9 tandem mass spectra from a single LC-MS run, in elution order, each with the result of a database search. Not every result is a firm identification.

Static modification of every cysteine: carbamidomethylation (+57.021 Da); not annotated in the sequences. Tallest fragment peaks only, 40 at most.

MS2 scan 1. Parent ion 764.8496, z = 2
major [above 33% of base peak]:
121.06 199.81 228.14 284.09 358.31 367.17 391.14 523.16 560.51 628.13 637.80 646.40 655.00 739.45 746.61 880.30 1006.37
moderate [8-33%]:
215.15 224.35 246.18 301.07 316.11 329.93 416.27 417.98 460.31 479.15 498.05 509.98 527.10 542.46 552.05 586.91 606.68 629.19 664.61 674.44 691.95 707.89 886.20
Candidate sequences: no reliable match

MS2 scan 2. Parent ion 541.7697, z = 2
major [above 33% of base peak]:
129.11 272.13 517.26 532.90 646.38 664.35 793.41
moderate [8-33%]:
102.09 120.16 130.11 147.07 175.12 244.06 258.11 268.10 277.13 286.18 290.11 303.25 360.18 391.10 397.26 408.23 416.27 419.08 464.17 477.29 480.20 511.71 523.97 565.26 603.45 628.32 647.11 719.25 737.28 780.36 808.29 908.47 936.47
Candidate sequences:
1. ECFETLKR (0.99)
Elemental formula: C46H75N13O15S | Monoisotopic mass: 1081.5226 Da
Explained peaks: 102.09 a(1), 120.16 immonium F, 175.12 y(1), 272.13 b(2)-H2O, 286.18 y(2)-NH3, 290.11 b(2), 303.25 y(2), 397.26 y(6) 2+, 416.27 y(3), 419.08 b(3)-H2O, 477.29 y(7) 2+, 517.26 y(4), 532.90 prec-H2O 2+, 646.38 y(5), 780.36 b(6), 793.41 y(6), 908.47 b(7), 936.47 y(7)-NH3

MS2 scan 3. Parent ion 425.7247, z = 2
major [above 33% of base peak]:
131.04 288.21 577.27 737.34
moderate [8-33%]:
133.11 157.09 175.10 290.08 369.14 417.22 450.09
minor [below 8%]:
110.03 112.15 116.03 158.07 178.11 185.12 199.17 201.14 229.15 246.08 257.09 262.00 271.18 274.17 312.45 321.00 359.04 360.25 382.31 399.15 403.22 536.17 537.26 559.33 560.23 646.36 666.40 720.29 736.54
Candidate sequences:
1. DASVGFVR (0.45)
2. other (0.55)
Explained peaks: 157.09 y(1)-H2O, 175.10 y(1), 246.08 a(3), 403.22 y(3)-H2O, 577.27 y(5) or b(6), 646.36 y(6)-H2O

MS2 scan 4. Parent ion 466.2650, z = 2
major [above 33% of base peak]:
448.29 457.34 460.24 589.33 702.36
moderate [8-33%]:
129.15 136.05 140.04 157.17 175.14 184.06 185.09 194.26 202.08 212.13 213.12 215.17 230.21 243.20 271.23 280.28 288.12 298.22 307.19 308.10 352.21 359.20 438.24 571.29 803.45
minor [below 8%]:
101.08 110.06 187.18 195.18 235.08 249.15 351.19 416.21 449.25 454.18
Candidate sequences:
1. QTIETAIR (0.99)
Elemental formula: C39H70N12O14 | Monoisotopic mass: 930.5134 Da
Explained peaks: 101.08 a(1), 157.17 y(1)-H2O, 175.14 y(1), 202.08 a(2), 212.13 b(2)-H2O, 230.21 b(2), 271.23 y(2)-NH3, 288.12 y(2), 352.21 y(6) 2+, 359.20 y(3), 454.18 b(4)-H2O, 457.34 prec-H2O 2+, 460.24 y(4), 571.29 y(5)-H2O, 589.33 y(5), 702.36 y(6), 803.45 y(7)

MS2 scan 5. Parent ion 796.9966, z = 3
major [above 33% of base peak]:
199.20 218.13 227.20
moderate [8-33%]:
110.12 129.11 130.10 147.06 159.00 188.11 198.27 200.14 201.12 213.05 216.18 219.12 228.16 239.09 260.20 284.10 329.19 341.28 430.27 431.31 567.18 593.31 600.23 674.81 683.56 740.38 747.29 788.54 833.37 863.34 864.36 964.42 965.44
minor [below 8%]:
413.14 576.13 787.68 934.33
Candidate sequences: unidentified

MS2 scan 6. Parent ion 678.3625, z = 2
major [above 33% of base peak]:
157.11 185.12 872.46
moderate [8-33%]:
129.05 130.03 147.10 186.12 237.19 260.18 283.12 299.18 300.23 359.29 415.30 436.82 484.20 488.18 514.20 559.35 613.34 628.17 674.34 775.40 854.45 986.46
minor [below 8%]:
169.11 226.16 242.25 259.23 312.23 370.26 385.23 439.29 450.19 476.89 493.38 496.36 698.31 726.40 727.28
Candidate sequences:
1. ALGQNKSHTPFR (0.40)
2. other (0.60)
Explained peaks: 157.11 a(2), 185.12 b(2), 242.25 b(3), 370.26 b(4), 436.82 y(7) 2+, 484.20 b(5), 726.40 y(6)-H2O, 854.45 y(7)-H2O, 872.46 y(7), 986.46 y(8)

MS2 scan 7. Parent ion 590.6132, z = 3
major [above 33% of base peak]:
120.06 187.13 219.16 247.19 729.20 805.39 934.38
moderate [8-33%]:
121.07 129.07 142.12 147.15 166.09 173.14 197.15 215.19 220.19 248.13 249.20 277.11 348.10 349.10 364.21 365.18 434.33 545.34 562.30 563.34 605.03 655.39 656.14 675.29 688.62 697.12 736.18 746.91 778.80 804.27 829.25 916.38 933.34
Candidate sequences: none found

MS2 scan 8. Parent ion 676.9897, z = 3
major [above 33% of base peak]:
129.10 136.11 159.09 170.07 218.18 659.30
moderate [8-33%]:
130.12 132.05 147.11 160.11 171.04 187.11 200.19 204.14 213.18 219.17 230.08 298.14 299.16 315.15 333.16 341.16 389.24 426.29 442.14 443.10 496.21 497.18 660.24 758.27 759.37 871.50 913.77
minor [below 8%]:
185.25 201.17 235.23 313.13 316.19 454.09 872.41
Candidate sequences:
1. WQDNIKEEDIVYYDAK (0.99)
Elemental formula: C92H133N21O31 | Monoisotopic mass: 2027.9476 Da
Explained peaks: 129.10 y(1)-H2O, 136.11 immonium Y, 147.11 y(1), 159.09 immonium W, 200.19 y(2)-H2O, 218.18 y(2), 298.14 b(2)-NH3, 315.15 b(2), 333.16 y(3), 496.21 y(4), 497.18 y(4) M+1, 659.30 y(5), 660.24 y(5) M+1, 758.27 y(6), 871.50 y(7)

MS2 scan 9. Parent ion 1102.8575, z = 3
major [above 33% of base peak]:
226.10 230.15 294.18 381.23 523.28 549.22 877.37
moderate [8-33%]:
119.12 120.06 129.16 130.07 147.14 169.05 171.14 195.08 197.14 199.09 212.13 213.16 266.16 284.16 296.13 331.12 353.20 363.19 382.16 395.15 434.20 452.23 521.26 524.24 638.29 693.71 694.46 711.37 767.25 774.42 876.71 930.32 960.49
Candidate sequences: none found

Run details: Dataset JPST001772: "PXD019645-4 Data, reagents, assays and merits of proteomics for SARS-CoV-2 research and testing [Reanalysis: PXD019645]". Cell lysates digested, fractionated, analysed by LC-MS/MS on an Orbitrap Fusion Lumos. The proteins underwent trypsin digestion. These spectra were measured on Orbitrap Fusion Lumos. Fragment tolerance: 0.5 m/z.